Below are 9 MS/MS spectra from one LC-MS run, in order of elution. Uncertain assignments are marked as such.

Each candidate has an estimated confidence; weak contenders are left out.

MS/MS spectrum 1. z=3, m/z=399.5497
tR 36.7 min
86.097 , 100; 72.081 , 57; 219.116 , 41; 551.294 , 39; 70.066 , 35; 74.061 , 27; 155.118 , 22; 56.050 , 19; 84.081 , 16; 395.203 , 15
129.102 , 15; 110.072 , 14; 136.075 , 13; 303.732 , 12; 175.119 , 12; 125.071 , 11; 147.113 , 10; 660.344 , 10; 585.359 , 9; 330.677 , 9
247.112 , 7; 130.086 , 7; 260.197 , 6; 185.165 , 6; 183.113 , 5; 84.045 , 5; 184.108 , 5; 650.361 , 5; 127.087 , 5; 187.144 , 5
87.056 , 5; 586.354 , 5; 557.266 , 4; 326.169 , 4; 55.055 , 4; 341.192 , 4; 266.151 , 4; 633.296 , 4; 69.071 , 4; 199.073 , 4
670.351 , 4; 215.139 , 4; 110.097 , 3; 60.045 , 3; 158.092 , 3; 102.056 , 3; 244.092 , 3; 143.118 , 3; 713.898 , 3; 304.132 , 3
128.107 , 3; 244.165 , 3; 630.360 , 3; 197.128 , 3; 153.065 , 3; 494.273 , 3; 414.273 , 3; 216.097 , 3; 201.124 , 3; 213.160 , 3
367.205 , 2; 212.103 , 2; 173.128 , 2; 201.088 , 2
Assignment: none found

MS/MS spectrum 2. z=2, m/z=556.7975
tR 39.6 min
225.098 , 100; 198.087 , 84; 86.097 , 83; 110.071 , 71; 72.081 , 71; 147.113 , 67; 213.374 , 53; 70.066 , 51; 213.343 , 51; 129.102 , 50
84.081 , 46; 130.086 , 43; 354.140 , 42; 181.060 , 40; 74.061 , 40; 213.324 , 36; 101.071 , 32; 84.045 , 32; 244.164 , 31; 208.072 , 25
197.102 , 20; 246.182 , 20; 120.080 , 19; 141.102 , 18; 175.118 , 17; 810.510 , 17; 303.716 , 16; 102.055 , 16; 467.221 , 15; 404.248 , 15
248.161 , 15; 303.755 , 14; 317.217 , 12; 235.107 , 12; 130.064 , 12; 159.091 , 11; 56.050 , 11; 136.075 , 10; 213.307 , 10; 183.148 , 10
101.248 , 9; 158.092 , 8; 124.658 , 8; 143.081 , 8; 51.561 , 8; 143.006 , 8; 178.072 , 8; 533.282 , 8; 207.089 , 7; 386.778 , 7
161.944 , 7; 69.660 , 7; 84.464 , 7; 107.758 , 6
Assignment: SHEILESAVK
Est. probability: 90%
Calculated mass: 1111.5873 Da; Precursor mass error: -6.2 ppm; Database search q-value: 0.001; Species: Fructobacillus tropaeoli; Stretches of unproven order: S1-H2, L5-E6
Explained peaks:
225.098 , 100 "b2"; 198.087 , 84 "unassigned"; 86.097 , 83 "L/I immonium"; 110.071 , 71 "H immonium"; 72.081 , 71 "V immonium"; 147.113 , 67 "y1"; 213.374 , 53 "unassigned"; 70.066 , 51 "unassigned"; 213.343 , 51 "unassigned"; 129.102 , 50 "y1-H2O"
84.081 , 46 "K-NH3 immonium"; 130.086 , 43 "y1-NH3"; 354.140 , 42 "b3"; 181.060 , 40 "unassigned"; 74.061 , 40 "unassigned"; 213.324 , 36 "unassigned"; 101.071 , 32 "unassigned"; 84.045 , 32 "E-H2O immonium"; 244.164 , 31 "unassigned"; 208.072 , 25 "unassigned"
197.102 , 20 "a2"; 246.182 , 20 "y2"; 120.080 , 19 "unassigned"; 141.102 , 18 "unassigned"; 175.118 , 17 "unassigned"; 810.510 , 17 "unassigned"; 303.716 , 16 "unassigned"; 102.055 , 16 "E immonium"; 467.221 , 15 "b4"; 404.248 , 15 "y4"
248.161 , 15 "unassigned"; 303.755 , 14 "unassigned"; 317.217 , 12 "y3"; 235.107 , 12 "unassigned"; 130.064 , 12 "unassigned"; 159.091 , 11 "unassigned"; 56.050 , 11 "unassigned"; 136.075 , 10 "unassigned"; 213.307 , 10 "unassigned"; 183.148 , 10 "unassigned"
101.248 , 9 "unassigned"; 158.092 , 8 "unassigned"; 124.658 , 8 "unassigned"; 143.081 , 8 "unassigned"; 51.561 , 8 "unassigned"; 143.006 , 8 "unassigned"; 178.072 , 8 "unassigned"; 533.282 , 8 "unassigned"; 207.089 , 7 "b2-H2O"; 386.778 , 7 "unassigned"
161.944 , 7 "unassigned"; 69.660 , 7 "unassigned"; 84.464 , 7 "unassigned"; 107.758 , 6 "unassigned"

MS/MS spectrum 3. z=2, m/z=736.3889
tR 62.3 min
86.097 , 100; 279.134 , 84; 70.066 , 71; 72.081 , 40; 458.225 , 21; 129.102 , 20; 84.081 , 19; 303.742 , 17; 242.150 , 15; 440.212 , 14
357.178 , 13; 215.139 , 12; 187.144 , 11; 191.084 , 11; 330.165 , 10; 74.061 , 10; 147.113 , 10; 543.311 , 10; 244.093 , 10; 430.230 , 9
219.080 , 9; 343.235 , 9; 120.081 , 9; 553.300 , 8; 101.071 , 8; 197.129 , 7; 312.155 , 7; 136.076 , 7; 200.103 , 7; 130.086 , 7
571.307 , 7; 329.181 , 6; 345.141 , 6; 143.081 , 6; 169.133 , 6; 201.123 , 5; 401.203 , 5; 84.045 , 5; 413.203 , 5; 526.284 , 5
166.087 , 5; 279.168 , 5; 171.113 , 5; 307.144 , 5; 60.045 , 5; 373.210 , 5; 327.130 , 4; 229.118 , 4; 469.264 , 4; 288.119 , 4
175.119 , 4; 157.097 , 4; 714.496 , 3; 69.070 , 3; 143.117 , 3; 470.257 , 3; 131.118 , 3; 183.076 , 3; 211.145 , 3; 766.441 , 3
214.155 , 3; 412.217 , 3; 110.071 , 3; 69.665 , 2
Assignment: no reliable match

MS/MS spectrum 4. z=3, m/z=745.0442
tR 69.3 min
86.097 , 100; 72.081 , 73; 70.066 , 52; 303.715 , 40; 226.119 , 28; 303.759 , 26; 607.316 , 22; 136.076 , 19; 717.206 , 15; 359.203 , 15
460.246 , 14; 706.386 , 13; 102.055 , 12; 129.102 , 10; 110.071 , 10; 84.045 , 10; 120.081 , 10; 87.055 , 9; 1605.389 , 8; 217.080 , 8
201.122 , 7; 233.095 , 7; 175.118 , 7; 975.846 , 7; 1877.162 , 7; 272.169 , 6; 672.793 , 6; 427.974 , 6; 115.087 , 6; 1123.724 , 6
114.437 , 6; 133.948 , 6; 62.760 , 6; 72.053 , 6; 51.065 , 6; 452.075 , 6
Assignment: GDNDGPIVYPAISEVVFTSPR
Est. probability: 90%
Calculated mass: 2232.1063 Da; Precursor mass error: +2.0 ppm; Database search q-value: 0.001; Stretches of unproven order: G1-V15
Explained peaks:
86.097 , 100 "L/I immonium"; 72.081 , 73 "V immonium"; 70.066 , 52 "P immonium"; 303.715 , 40 "unassigned"; 226.119 , 28 "unassigned"; 303.759 , 26 "unassigned"; 607.316 , 22 "y5"; 136.076 , 19 "Y immonium"; 717.206 , 15 "unassigned"; 359.203 , 15 "y3"
460.246 , 14 "y4"; 706.386 , 13 "y6"; 102.055 , 12 "E immonium"; 129.102 , 10 "unassigned"; 110.071 , 10 "unassigned"; 84.045 , 10 "E-H2O immonium"; 120.081 , 10 "F immonium"; 87.055 , 9 "N immonium"; 1605.389 , 8 "unassigned"; 217.080 , 8 "int SE"
201.122 , 7 "int IS"; 233.095 , 7 "unassigned"; 175.118 , 7 "y1"; 975.846 , 7 "unassigned"; 1877.162 , 7 "unassigned"; 272.169 , 6 "y2"; 672.793 , 6 "unassigned"; 427.974 , 6 "unassigned"; 115.087 , 6 "unassigned"; 1123.724 , 6 "unassigned"
114.437 , 6 "unassigned"; 133.948 , 6 "unassigned"; 62.760 , 6 "unassigned"; 72.053 , 6 "unassigned"; 51.065 , 6 "unassigned"; 452.075 , 6 "unassigned"

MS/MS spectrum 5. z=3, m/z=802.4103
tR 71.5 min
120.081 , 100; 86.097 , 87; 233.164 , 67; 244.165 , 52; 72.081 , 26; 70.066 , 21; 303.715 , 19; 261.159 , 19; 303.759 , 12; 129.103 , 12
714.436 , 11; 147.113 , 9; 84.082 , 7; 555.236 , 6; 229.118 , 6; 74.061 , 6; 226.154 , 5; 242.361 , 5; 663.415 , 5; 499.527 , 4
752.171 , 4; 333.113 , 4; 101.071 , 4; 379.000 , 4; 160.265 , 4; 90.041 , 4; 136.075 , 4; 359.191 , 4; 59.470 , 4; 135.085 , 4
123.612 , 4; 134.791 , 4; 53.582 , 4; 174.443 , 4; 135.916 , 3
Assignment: no reliable match

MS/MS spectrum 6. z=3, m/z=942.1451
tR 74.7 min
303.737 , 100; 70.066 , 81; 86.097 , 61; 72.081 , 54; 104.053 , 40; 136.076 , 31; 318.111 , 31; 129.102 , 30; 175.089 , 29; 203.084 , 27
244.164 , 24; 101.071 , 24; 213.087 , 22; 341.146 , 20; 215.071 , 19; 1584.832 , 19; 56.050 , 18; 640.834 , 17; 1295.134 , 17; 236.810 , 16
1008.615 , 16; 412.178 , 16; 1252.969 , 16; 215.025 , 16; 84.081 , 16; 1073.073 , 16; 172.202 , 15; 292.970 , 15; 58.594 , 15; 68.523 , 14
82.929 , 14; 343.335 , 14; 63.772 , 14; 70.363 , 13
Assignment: MADPDQALQFADLAGHLDGLSLTLSPK
Est. probability: 40%
Could also be: something unlisted (60%)
Explained peaks:
303.737 , 100 "unassigned"; 70.066 , 81 "P immonium"; 86.097 , 61 "L/I immonium"; 72.081 , 54 "unassigned"; 104.053 , 40 "M immonium"; 136.076 , 31 "unassigned"; 318.111 , 31 "b3"; 129.102 , 30 "y1-H2O"; 175.089 , 29 "a2"; 203.084 , 27 "b2"
244.164 , 24 "y2"; 101.071 , 24 "Q immonium"; 213.087 , 22 "unassigned"; 341.146 , 20 "int PDQ"; 215.071 , 19 "unassigned"; 1584.832 , 19 "unassigned"; 56.050 , 18 "unassigned"; 640.834 , 17 "unassigned"; 1295.134 , 17 "unassigned"; 236.810 , 16 "unassigned"
1008.615 , 16 "unassigned"; 412.178 , 16 "unassigned"; 1252.969 , 16 "unassigned"; 215.025 , 16 "unassigned"; 84.081 , 16 "K-NH3 immonium"; 1073.073 , 16 "unassigned"; 172.202 , 15 "unassigned"; 292.970 , 15 "unassigned"; 58.594 , 15 "unassigned"; 68.523 , 14 "unassigned"
82.929 , 14 "unassigned"; 343.335 , 14 "unassigned"; 63.772 , 14 "unassigned"; 70.363 , 13 "unassigned"

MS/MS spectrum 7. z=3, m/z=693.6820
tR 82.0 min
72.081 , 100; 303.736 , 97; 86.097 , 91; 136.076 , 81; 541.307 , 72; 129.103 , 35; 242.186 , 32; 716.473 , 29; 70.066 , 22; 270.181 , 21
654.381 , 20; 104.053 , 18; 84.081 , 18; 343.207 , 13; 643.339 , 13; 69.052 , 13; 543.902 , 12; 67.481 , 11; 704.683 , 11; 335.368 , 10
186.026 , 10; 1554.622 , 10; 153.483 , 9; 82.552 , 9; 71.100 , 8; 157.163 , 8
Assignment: no peptide assigned

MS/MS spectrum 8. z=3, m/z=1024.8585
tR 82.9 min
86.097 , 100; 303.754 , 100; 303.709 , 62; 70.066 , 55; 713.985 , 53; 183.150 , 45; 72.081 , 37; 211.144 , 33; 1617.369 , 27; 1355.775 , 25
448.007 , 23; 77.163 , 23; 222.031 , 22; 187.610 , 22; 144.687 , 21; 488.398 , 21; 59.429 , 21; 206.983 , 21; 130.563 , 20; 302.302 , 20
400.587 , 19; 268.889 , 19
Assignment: no peptide assigned

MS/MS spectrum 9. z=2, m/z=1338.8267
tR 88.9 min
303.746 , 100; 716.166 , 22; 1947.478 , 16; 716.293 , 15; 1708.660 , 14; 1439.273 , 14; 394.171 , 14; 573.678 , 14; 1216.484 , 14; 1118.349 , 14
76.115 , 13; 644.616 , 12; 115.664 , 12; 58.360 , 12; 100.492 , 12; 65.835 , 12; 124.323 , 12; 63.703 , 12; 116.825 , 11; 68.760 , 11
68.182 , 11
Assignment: unidentified

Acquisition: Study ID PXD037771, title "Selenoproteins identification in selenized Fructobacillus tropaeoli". Species sampled: Fructobacillus tropaeoli. Sample details: strain: CRL 2034; material: cell-free extract; medium: MRSf; time: 24 h growth; extract: size-exclusion chromatography selenium peak fraction, trypsin digest. The digestion used trypsin. Spectra from Q Exactive HF, fragmentation method HCD.